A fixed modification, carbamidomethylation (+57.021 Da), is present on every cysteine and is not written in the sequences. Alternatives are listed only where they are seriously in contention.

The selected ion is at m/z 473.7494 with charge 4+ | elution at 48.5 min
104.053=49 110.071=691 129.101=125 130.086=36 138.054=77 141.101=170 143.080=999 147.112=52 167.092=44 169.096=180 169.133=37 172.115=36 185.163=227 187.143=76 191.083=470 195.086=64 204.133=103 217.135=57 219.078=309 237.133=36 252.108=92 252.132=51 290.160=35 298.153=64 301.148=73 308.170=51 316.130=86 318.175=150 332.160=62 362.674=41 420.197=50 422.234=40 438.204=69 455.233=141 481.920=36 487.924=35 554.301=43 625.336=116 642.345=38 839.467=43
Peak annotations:
104.053 → imm. M
110.071 → imm. H
129.101 → y1-H2O
130.086 → y1-NH3
141.101 → PA-CO internal
147.112 → y1
167.092 → GH-CO internal
169.096 → PA internal
191.083 → a2
195.086 → GH internal
204.133 → y2
219.078 → b2
237.133 → VH internal
252.108 → HN internal
301.148 → y3-NH3
308.170 → LGH internal
316.130 → PAM(ox) internal
318.175 → y3
332.160 → b3
438.204 → y4-NH3
455.233 → y4
487.924 → y14 3+
554.301 → y5
625.336 → y6
839.467 → y8
Candidate: SMIVPAM(ox)LGHTIAVHNGK 99%
Modified residues: oxidation on M7 | Chemical formula: C82H138N24O23S2 | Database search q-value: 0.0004 | Protein: Small ribosomal subunit protein uS19 (rpsS, Q9L0D6) | Location: 38-55 | Species: Streptomyces coelicolor | Order not fixed by the main ion series: S1-M2, P5-H10, T11-I12

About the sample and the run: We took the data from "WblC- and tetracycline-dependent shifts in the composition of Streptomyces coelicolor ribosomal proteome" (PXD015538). The biological material was derived from Streptomyces coelicolor A3(2). Experimental condition: strain: A3(2); material: 70S ribosome fraction; genotype: wblC deletion mutant; treatment: tetracycline; dose: 0.25 µg/ml; time: 2 h. Enzymatic digestion was performed using trypsin. Instrument and fragmentation method: Q Exactive, HCD.